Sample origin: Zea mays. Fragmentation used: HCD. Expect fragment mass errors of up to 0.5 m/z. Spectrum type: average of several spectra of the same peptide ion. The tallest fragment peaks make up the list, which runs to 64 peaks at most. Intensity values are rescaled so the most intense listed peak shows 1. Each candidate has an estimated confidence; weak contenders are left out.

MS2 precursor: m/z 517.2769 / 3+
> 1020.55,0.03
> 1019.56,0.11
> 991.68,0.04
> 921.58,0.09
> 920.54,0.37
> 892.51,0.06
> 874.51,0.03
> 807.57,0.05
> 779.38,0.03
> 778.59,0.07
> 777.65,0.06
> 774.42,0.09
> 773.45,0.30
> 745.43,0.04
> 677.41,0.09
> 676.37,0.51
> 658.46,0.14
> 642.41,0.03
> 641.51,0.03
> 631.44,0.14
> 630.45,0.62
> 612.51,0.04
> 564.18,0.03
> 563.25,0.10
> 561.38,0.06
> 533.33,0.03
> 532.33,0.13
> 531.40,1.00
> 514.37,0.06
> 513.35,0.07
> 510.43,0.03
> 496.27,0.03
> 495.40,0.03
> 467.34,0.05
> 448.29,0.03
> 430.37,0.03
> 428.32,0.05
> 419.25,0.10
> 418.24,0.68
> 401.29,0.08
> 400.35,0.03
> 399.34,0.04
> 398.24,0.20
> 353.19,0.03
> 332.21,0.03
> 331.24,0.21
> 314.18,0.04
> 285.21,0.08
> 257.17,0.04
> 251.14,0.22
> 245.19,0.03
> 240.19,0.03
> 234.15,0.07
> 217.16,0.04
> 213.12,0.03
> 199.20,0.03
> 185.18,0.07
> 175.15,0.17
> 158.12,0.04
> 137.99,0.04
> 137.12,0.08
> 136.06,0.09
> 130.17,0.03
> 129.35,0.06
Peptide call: LHFYDPFVLSGVR (99%)
Mods: none
Chemical formula: C75H108N18O18
Calculated monoisotopic mass: 1548.8089 Da
Ions assigned: 175.15 = y1, 331.24 = y3, 418.24 = y4, 531.40 = y5, 630.45 = y6, 777.65 = y7, 874.51 = y8, 495.40 = y9++, 251.14 = b2, 398.24 = b3, 561.38 = b4, 676.37 = b5, 773.45 = b6, 920.54 = b7, 1019.56 = b8, 510.43 = b8++, 158.12 = y1-NH3, 401.29 = y4-NH3, 513.35 = y5-H2O, 136.06 = Imm-Y, 399.34 = b3 iso1, 419.25 = y4 iso1, 532.33 = y5 iso1, 631.44 = y6 iso1, 677.41 = b5 iso1, 774.42 = b6 iso1, 921.58 = b7 iso1, 1020.55 = b8 iso1